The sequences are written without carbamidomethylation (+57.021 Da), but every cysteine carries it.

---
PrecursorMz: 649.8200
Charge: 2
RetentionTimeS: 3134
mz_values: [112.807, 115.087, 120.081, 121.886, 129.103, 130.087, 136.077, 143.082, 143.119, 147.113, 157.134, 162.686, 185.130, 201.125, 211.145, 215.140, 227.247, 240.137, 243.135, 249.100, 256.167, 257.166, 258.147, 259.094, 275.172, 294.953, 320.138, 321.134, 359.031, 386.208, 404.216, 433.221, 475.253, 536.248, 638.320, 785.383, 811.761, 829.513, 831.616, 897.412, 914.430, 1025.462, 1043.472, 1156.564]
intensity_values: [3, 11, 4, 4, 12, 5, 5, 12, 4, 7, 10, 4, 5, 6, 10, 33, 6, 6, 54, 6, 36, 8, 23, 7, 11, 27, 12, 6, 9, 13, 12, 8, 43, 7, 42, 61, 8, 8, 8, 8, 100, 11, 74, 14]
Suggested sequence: AALQ(+0.98)EFYAEQK
Confidence: 99%
Modifications: deamidation on Q4
Chemical formula: C59H87N13O20
Monoisotopic mass: 1297.6190 Da
Matched intensity: 79%
Cleavages seen: 9 of 10
Protein match: EEF1A lysine methyltransferase 1 (EEF1AKMT1, Q8WVE0)
Species: Homo sapiens
Labelled peaks:
  115.087 a2
  120.081 F immonium
  129.103 y1-H2O
  130.087 y1-NH3
  136.077 Y immonium
  143.082 b2
  147.113 y1
  157.134 int AL-CO
  185.130 int AL
  215.140 int LQ(+0.98)-CO
  243.135 int LQ(+0.98)
  256.167 b3
  258.147 y2-NH3
  259.094 int Q(+0.98)E
  275.172 y2
  386.208 y3-H2O
  404.216 y3
  475.253 y4
  638.320 y5
  785.383 y6
  914.430 y7
  1025.462 y8-H2O
  1043.472 y8
  1156.564 y9

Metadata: The sample originates from Homo sapiens. These are HCD spectra.